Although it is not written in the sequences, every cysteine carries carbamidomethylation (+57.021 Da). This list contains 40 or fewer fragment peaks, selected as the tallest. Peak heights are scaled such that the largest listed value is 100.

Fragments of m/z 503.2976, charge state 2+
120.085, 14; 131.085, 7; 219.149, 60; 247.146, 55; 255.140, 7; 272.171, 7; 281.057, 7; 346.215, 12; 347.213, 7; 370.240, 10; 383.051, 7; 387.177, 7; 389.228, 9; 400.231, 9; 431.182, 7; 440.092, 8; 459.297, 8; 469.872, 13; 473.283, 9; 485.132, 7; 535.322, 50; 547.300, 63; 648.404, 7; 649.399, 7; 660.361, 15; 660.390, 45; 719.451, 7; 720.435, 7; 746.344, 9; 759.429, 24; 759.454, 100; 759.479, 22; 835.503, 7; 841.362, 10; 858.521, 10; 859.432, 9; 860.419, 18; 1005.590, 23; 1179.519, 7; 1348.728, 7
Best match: FVVLFQPR
P(correct): 0.99
Also possible: none in contention
Elemental formula: C50H76N12O10 | Calculated mass: 1004.5807 Da | Precursor error: -0.1 ppm | Intensity explained: 55% | Backbone bonds with an ion: 6 of 7 | From protein: Rab effector MyRIP (D915_000862, A0A4E0RXT5) | Precursor neutral mass: 1004.581 Da
Ions assigned: 272.171: y2 +PR, 400.231: y3 +Q, 547.300: y4 +F, 660.390: y5 +L, 759.454: y6 +V, 858.521: y7 +V, 247.146: b2 +FV, 346.215: b3 +V, 459.297: b4 +L, 219.149: a2, 1005.590: precursor

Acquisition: Species sampled: Fasciola hepatica. Recorded for this sample: material: extracellular vesicles from excretory-secretory products; time: adult stage, 5 h culture; extract: gravity flow dialysis isolation. enzyme=trypsin.